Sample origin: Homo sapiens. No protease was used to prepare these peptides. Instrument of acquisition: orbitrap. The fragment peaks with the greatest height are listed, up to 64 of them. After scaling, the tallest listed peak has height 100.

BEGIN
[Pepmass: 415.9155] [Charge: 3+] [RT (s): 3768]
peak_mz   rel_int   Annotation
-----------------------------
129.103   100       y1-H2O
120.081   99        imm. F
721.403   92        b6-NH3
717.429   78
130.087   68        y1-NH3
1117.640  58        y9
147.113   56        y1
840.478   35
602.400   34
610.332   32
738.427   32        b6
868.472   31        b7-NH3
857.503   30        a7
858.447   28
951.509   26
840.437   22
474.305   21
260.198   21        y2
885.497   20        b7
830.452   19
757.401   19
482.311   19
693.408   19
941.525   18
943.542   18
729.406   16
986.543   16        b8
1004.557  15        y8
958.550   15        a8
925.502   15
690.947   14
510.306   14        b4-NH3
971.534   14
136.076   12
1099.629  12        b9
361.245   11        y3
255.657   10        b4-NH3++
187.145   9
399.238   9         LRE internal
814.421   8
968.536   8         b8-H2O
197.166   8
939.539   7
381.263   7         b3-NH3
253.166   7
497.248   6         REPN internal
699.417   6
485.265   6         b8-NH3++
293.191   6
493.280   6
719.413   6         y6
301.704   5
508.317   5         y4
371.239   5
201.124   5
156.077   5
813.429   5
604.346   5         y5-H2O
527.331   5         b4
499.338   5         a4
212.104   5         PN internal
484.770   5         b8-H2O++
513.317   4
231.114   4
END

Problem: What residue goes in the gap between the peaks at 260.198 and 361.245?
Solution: The peaks are 101.047 apart, matching threonine (T) with residue mass 101.048.

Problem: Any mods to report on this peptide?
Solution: Nope.

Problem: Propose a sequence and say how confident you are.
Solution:
1) KLREPNFTLK: 99%

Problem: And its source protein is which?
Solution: Transmembrane protein 131 (TMEM131, Q92545), residues 1007 to 1016.

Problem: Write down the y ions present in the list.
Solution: y1, y2, y3, y4, y6, y8 and y9.